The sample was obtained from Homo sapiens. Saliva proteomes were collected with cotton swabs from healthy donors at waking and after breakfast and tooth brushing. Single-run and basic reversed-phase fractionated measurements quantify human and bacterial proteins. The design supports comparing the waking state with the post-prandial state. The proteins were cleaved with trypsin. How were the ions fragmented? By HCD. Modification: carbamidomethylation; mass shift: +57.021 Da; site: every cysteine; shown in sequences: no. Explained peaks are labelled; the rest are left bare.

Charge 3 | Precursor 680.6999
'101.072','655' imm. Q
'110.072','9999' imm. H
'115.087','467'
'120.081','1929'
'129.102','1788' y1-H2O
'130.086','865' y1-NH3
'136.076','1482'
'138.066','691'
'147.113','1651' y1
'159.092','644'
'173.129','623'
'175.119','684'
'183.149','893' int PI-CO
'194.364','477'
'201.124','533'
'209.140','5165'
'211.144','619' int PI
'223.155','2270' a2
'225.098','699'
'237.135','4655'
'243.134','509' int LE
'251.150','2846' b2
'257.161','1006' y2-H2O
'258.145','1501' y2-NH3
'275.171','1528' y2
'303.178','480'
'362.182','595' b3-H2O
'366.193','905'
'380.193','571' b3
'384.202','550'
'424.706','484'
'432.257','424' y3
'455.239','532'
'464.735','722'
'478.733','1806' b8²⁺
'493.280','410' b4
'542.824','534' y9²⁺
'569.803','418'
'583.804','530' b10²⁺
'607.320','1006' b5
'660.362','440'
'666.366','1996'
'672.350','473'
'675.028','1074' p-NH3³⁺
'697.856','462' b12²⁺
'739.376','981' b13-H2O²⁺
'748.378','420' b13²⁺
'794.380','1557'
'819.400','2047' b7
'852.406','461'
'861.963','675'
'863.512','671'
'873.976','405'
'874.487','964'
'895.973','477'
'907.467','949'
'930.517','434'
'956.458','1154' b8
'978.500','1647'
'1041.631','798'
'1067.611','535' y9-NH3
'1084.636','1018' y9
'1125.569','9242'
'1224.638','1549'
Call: HLEINPDHPIVETLR[Deamidated]QK
How sure: low
Also possible: HLEINPDHPIVETLRQ[Deamidated]K - low
Source protein: Heat shock protein HSP 90-beta (HSP90AB1, P08238) | Protein positions: 625-641